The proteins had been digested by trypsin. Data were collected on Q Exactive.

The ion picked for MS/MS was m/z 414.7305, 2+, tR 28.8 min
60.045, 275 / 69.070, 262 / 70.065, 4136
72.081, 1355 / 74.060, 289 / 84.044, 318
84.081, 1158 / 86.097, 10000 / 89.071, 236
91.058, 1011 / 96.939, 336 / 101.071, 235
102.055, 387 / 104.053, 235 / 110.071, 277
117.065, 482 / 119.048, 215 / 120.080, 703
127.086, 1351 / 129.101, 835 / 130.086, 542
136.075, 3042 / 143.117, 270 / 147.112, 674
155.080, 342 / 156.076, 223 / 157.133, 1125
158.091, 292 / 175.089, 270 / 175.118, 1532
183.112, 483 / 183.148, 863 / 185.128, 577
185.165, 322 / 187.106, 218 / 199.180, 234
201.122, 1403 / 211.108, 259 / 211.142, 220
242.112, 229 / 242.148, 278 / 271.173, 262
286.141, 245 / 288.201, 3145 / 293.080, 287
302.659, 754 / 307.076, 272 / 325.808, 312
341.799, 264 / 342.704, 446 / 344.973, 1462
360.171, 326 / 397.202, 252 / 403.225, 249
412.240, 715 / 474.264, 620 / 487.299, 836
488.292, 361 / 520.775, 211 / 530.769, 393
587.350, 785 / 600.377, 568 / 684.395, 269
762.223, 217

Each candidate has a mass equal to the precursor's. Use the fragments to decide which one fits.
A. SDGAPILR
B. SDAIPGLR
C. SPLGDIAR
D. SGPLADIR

The answer is D, SGPLADIR. Match counts for b and y ions: 2 for A, 2 for B, 2 for C and 8 for D.

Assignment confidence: 0.99
Peak labels: [(86.097, "immonium L/I"), (70.065, "immonium P"), (288.201, "y2"), (175.118, "y1"), (127.086, "int(GP-CO)"), (157.133, "int(LA-CO)"), (183.148, "int(PL-CO)"), (587.350, "y5"), (474.264, "y4"), (185.128, "int(LA)"), (117.065, "a2"), (342.704, "y6++"), (155.080, "int(GP)"), (158.091, "y1-NH3"), (60.045, "a1"), (684.395, "y6"), (271.173, "y2-NH3"), (403.225, "y3"), (242.112, "b3"), (211.142, "int(PL)")]